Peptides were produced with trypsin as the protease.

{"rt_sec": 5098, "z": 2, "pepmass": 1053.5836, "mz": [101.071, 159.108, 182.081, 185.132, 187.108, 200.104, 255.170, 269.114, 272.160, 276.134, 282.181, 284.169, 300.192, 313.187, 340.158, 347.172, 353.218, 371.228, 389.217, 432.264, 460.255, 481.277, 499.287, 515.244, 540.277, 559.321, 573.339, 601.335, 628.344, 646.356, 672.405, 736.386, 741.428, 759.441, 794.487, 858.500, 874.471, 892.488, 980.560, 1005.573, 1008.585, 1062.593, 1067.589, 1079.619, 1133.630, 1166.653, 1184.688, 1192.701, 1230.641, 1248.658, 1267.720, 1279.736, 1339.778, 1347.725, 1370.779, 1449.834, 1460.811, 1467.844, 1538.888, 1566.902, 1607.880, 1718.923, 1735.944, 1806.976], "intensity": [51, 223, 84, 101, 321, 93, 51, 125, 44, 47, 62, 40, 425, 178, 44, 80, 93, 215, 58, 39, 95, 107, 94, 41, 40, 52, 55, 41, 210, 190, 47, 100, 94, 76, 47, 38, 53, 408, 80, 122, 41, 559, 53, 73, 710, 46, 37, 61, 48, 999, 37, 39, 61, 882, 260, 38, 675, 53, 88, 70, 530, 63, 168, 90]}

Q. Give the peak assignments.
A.
- y1, 182.081
- y2, 269.114
- y7, 736.386
- y8, 892.488
- y9, 1005.573
- y10, 1062.593
- y11, 1133.630
- y12, 1248.658
- y13, 1347.725
- y14, 1460.811
- y15, 1607.880
- y16, 1735.944
- y17, 1806.976
- b2, 187.108
- b3, 300.192
- b4, 371.228
- b5, 499.287
- b6, 646.356
- b7, 759.441
- b8, 858.500
- b13, 1370.779
- b14, 1467.844
- b15, 1566.902
- y8-H2O, 874.471
- y12-H2O, 1230.641
- y16-NH3, 1718.923
- b3-H2O, 282.181
- b4-H2O, 353.218
- b5-H2O, 481.277
- b6-H2O, 628.344
- b7-H2O, 741.428
- b14-H2O, 1449.834
- int. AQ, 200.104
- int. SIA, 272.160
- int. QF, 276.134
- int. LAQ, 313.187
- int. AQF, 347.172
- int. QFL, 389.217
- int. LAQF, 460.255
- immonium Q, 101.071

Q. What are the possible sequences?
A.
  SVLAQFLVDAGIRPVSIASY, confident, 99%

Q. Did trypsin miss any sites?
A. It has none.

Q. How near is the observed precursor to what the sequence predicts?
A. The m/z calculates to 1053.5833, so the error is +0.3 ppm.

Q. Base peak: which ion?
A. m/z 1248.658 is due to y12, that is, the last 12 residues (DAGIRPVSIASY), charge 1+.

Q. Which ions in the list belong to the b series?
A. b2, b3, b4, b5, b6, b7, b8, b13, b14 and b15.